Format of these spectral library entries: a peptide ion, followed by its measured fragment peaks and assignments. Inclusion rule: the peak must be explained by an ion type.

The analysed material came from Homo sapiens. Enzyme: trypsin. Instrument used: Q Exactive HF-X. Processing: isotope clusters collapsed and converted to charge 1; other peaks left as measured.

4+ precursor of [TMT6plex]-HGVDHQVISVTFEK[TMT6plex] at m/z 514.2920
101.071|9 imm(Q)
102.055|4 imm(E)
110.071|19 imm(H)
120.081|59 imm(F)
221.129|10 internal-TF-CO
230.171|41 tag ion
244.158|3 y2-H2O++
249.124|5 internal-TF
266.125|2 internal-HQ
367.230|3 b1
376.276|45 y1
487.309|9 y2-H2O
505.319|37 y2
523.318|3 b3
652.388|17 y3
747.411|15 a5
753.437|3 y4
775.406|36 b5
875.470|17 a6
885.455|6 b6-H2O
903.465|100 b6
974.540|15 a7
984.522|4 b7-H2O
1002.534|37 b7
1087.622|2 a8
1115.618|7 b8
1184.639|16 b9-H2O
1202.650|4 b9
Confidence in the match: near certain

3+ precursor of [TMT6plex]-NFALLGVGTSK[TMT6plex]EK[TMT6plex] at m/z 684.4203
102.055|3 imm(E)
120.081|12 imm(F)
230.171|85 tag ion
316.219|5 a1
344.214|17 b1
376.277|25 y1
463.288|6 a2
491.283|11 b2
505.319|6 y2
562.320|20 b3
675.405|17 b4
788.490|7 b5
845.513|8 b6
944.580|4 b7
1107.682|13 y6
1206.748|4 y7
1263.771|17 y8
1376.856|10 y9
1489.940|5 y10
1560.975|5 y11
2051.252|100 precursor
Confidence in the match: near certain